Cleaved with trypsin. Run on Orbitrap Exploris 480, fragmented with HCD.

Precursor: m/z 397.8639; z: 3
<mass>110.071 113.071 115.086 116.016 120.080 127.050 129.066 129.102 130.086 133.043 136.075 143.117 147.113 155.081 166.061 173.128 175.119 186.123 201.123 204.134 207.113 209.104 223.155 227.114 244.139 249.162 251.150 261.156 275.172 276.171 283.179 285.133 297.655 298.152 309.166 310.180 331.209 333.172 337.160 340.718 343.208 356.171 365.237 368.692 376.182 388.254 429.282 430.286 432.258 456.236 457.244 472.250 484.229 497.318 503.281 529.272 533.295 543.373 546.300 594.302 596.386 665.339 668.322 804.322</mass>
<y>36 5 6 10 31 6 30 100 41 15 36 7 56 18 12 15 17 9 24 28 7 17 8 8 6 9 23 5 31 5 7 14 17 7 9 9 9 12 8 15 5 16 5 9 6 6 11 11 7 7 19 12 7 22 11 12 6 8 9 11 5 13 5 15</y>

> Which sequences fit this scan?
SRVEGC(+57.02)DIAGK
Confidence: very strong, 99%

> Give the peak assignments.
147.11 y1+; 204.13 y2+; 275.17 y3+; 388.25 y4+; 503.28 y5+; 244.14 b2+; 343.21 b3+; 472.25 b4+; 529.27 b5+; 804.32 b7+; 129.10 y1-H2O+; 130.09 y1-NH3+; 186.12 y2-H2O+; 227.11 b2-NH3+; 133.04 imm(C(cam))
Probable co-eluting peptide: GAAHFYK [z=2] - 129.07 b2+; 337.16 b4+; 457.24 y3+; 484.23 b5+; 594.30 y4+; 665.34 y5+